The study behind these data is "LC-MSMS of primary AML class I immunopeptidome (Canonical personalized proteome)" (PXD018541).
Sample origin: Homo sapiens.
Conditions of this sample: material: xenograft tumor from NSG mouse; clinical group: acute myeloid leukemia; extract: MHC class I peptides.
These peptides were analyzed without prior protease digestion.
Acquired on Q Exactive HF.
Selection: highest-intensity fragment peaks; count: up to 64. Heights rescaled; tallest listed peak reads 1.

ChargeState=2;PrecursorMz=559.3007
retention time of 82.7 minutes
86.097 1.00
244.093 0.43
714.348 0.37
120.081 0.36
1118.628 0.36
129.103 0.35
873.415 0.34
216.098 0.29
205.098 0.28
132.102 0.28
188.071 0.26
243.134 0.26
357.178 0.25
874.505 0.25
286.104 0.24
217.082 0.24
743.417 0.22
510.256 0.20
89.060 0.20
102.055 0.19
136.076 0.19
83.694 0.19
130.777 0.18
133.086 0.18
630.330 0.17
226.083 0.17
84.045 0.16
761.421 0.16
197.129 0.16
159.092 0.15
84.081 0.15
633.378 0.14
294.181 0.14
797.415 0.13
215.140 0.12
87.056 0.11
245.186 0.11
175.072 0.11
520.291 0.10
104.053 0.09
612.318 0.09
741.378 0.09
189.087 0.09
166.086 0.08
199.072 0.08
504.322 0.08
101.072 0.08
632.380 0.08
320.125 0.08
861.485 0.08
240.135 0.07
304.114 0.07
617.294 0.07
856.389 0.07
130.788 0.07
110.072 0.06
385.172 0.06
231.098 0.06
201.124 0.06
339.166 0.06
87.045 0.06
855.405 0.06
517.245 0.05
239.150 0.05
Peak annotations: 84.045 imm. E-18; 84.081 imm. K-17; 86.097 imm. L/I; 87.056 a1; 101.072 imm. Q; 102.055 imm. E; 104.053 imm. M; 132.102 y1; 216.098 a2; 226.083 b2-18; 244.093 b2; 245.186 y2; 339.166 b3-18; 357.178 b3; 504.322 y4; 517.245 internal EQKM; 632.380 y5; 743.417 y6-18; 761.421 y6; 855.405 b7-18; 856.389 b7-17; 873.415 b7; 874.505 y7
Top candidate: NELEQKMLL
Assignment confidence: 99%
Molecular formula: C48H84N12O16S | Theoretical neutral mass: 1116.5849 Da | Explained intensity: 43% | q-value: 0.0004 | Protein match: 26S proteasome non-ATPase regulatory subunit 14 (PSMD14, O00487) | Residues: 210-218